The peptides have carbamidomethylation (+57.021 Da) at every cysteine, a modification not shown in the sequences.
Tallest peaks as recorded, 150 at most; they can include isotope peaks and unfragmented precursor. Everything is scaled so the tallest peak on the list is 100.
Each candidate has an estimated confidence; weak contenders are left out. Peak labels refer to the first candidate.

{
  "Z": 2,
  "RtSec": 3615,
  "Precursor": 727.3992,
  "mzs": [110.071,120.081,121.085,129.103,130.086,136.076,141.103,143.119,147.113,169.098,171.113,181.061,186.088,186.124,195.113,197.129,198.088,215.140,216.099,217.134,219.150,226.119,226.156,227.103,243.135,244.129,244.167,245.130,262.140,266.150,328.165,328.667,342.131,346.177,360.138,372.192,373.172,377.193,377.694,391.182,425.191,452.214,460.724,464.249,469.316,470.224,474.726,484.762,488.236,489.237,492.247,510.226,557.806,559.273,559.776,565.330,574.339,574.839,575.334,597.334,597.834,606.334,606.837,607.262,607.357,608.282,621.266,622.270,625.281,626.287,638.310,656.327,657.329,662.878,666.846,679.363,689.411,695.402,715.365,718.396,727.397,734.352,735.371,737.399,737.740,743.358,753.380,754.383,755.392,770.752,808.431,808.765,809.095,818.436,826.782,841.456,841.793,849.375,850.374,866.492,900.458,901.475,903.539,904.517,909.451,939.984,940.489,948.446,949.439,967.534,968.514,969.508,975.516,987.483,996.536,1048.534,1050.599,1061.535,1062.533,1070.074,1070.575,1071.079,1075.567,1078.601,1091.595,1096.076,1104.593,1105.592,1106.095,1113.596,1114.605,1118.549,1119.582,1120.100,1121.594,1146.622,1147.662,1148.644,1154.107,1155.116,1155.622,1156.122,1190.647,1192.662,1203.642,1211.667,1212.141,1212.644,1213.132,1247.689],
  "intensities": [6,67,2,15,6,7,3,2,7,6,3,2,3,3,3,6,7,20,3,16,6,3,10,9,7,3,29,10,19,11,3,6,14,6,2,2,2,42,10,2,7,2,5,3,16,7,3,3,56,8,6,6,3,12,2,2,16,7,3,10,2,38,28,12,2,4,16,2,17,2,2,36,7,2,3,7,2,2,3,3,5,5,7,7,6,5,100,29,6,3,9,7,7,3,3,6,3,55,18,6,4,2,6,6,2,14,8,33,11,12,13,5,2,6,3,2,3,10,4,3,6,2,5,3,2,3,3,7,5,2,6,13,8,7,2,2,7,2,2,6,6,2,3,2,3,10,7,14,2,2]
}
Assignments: 147.113 = y1 +K, 244.167 = y2 +P, 469.316 = y4 +PK, 866.492 = y7 +LM[+15.9949]H, 967.534 = y8 +T, 1114.605 = y9 +F, 557.806 = y9 2+, 1211.667 = y10 +P, 606.334 = y10 2+, 662.878 = y11 2+ +L, 243.135 = b2 +EL, 129.103 = y1-H2O, 130.086 = y1-NH3, 226.156 = y2-H2O, 689.411 = y6-CH4SO, 903.539 = y8-CH4SO, 1147.662 = y10-CH4SO, 574.339 = y10-CH4SO 2+, 597.334 = y10-H2O 2+, 215.140 = a2, 695.402 = precursor-CH4SO 2+, 718.396 = precursor-H2O 2+, 727.397 = precursor 2+, 328.165 = internal PFT-H2O, 346.177 = internal PFT, 743.358 = internal PFTLM[+15.9949]H, 110.071 = imm H, 120.081 = imm F, 121.085 = imm F 13C, 574.839 = y10-CH4SO 2+ 13C, 597.834 = y10-H2O 2+ 13C, 606.837 = y10 2+ 13C
Candidate peptides:
- ELPFTLM[+15.9949]HPKPK 99%
Monoisotopic mass: 1452.7799 Da
Precursor error: +2.7 ppm
Backbone bonds with an ion: 8 of 11
Observed mass: 1452.784 Da
Order not shown by the fragments: L6-H8, P9-K10
Probably co-isolated: YGREDLDVLGLTFRKDLFVANVQSFPPAPEDK [z=5] - 262.140 = y2, 377.193 = b3, 391.182 = y3, 488.236 = y4, 559.273 = y5, 621.266 = b5, 656.327 = y6, 734.352 = b6, 753.380 = y7, 849.375 = b7, 948.446 = b8, 987.483 = y9, 1118.549 = b10

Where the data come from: The specimen is from Homo sapiens. Fragmented using HCD.